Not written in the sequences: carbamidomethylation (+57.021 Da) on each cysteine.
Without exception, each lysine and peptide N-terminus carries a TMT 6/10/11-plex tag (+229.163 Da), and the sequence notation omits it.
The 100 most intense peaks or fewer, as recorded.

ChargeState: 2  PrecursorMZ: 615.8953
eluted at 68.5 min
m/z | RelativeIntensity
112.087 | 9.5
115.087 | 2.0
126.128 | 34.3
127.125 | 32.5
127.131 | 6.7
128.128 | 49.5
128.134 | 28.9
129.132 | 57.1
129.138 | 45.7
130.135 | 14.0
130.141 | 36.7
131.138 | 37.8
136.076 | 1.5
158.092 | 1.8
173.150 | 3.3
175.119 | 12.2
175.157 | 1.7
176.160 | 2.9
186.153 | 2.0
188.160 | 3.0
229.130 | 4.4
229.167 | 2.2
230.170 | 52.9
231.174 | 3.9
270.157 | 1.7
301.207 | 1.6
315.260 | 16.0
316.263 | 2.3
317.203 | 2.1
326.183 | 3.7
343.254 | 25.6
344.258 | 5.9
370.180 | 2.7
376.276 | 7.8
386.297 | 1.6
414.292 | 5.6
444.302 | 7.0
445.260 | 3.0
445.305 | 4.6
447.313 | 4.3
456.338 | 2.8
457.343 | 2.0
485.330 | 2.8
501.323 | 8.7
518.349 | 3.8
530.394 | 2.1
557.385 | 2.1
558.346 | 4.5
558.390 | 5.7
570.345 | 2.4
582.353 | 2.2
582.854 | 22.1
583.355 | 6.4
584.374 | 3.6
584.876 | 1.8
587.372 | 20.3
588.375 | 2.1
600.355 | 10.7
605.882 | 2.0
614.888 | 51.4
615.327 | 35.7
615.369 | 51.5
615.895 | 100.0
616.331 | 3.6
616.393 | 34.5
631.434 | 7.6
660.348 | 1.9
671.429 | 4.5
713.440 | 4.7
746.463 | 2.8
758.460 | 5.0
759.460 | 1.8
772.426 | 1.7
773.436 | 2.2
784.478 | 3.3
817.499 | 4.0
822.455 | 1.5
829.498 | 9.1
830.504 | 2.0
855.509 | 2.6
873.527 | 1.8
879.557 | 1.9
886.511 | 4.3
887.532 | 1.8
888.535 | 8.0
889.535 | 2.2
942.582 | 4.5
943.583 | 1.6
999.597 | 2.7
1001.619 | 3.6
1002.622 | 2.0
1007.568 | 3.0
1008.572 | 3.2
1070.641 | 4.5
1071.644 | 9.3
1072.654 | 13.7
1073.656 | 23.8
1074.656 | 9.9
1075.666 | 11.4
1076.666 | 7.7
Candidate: LAAN[+0.9840]LAAK (confidence 99%)
Formula: C50[13C]8H101N11[15N]2O15
Precursor mass error: +0.9 ppm
Share of listed intensity explained: 60%
Bonds covered: 7 of 7
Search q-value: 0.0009
Measured neutral mass: 1229.776 Da
Identified fragments: 615.895 precursor++ | 129.132 tag reporter | 230.170 intact tag | 128.128 tag reporter | 129.138 tag reporter | 131.138 tag reporter | 130.141 tag reporter | 616.393 precursor++ isotope | 126.128 tag reporter | 127.125 tag reporter | 128.134 tag reporter | 343.254 b1 | 315.260 a1 | 130.135 tag reporter | 600.355 b4 | 501.323 y3-NH3 | 888.535 y7 | 376.276 y1 | 631.434 y4 | 127.131 tag reporter | 344.258 b1 isotope | 414.292 b2 | 713.440 b5 | 447.313 y2 | 817.499 y6 | 231.174 intact tag isotope | 518.349 y3 | 784.478 b6 | 746.463 y5 | 485.330 b3 | 855.509 b7 | 316.263 a1 isotope | 889.535 y7 isotope | 386.297 a2

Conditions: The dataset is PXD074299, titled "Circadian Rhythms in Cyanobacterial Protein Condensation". Organism(s): Synechococcus elongatus PCC 7942 = FACHB-805. The proteins had been digested by trypsin. Acquisition details: instrument Orbitrap Fusion Lumos, fragmentation HCD.